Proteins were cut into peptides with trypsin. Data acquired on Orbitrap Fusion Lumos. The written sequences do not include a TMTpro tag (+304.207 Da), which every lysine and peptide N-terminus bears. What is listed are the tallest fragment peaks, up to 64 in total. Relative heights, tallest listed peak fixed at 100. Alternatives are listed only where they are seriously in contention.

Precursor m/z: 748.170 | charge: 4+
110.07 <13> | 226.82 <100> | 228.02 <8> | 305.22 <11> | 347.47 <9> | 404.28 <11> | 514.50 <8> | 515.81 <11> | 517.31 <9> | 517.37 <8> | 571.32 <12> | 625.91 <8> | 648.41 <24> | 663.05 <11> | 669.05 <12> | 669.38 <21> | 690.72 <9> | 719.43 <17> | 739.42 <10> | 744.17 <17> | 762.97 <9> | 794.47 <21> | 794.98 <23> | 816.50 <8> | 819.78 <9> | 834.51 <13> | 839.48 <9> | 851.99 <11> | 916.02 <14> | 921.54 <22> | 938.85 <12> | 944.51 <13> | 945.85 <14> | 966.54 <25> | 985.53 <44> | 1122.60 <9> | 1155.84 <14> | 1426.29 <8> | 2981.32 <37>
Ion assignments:
  985.53 y9
  966.54 y15++
  648.41 b3
  794.98 y12++ isotope
  921.54 b6
  794.47 y12++
  916.02 y14++
  834.51 b5
  110.07 immonium H
  669.05 b13+++
  571.32 b8-H2O++
  305.22 whole tag
  404.28 b1
  851.99 y13++
  517.31 y5
  816.50 b5-H2O
  517.37 b2
Possible sequences:
  VLMVSSHTQDGLKPLEEALTGR - near certain, 99%
Elemental formula: C118[13C]14H223N31[15N]4O40S | Matched intensity: 44% | Backbone bonds with an ion: 11 of 21